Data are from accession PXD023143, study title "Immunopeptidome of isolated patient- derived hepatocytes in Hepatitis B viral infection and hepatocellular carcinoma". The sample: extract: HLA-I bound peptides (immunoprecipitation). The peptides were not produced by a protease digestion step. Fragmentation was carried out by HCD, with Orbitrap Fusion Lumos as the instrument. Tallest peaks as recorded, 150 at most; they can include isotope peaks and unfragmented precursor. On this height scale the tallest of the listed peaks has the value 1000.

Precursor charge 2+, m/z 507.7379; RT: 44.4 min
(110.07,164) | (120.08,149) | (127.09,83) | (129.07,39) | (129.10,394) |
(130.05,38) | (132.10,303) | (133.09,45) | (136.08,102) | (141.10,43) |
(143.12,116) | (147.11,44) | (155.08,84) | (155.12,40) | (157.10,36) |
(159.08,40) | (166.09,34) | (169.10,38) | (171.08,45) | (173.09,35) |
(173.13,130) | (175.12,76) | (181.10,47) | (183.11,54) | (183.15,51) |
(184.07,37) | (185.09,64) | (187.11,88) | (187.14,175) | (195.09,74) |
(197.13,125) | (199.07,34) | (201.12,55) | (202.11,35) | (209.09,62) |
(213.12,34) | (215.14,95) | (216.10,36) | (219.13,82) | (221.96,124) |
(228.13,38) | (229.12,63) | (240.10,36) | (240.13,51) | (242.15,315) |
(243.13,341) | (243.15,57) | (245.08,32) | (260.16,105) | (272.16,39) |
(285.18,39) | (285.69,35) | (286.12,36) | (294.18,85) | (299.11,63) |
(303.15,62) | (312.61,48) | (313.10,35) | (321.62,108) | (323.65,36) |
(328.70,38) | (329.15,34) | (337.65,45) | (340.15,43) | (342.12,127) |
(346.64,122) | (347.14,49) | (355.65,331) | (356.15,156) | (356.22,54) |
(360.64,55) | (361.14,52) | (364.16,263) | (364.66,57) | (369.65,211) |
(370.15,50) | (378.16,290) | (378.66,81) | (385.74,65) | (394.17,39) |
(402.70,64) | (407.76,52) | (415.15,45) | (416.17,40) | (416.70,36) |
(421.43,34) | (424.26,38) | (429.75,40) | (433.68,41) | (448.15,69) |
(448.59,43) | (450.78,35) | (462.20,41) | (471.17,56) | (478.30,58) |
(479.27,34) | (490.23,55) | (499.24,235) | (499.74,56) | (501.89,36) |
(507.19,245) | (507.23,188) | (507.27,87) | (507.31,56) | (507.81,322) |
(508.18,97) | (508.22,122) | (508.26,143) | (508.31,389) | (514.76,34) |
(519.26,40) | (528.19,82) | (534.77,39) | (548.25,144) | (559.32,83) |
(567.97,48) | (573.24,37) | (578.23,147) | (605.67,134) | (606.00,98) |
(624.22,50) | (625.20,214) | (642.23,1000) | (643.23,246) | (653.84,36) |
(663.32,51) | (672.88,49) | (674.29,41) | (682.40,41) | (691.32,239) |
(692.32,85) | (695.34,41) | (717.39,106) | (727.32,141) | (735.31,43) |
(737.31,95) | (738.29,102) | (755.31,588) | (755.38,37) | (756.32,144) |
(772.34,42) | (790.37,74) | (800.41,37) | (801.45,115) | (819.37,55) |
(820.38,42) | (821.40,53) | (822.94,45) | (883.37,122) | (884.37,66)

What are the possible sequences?
* GHM(+15.99)EGNLQL	99%

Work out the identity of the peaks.
110.07: H immonium, 132.10: y1, 195.09: b2, 242.15: y2-18, 243.13: y2-17, 243.15: y2-18 isotope, 260.16: y2, 312.61: b6-18^2, 313.10: b6-17^2, 321.62: b6^2, 342.12: b3, 356.22: y3-17, 369.65: b7-17^2, 370.15: b7-17^2 isotope, 378.16: b7^2, 378.66: b7^2 isotope, 433.68: b8-17^2, 448.15: int. M(+15.99)EGN, 471.17: b4, 528.19: b5, 578.23: b6-64, 624.22: b6-18, 625.20: b6-17, 642.23: b6, 643.23: b6 isotope, 691.32: b7-64, 692.32: b7-64 isotope, 727.32: a7, 737.31: b7-18, 738.29: b7-17, 755.31: b7, 756.32: b7 isotope, 819.37: b8-64, 820.38: b8-64 isotope, 883.37: b8, 884.37: b8 isotope

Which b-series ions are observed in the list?
b2, b3, b4, b5, b6, b7 and b8.

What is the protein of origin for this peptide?
Pleckstrin homology domain-containing family M member 2 (PLEKHM2, Q8IWE5), residues 617 to 625.

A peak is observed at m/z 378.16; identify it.
It is b7^2 at m/z 378.16: the first 7 residues (GHMEGNL), charge 2+.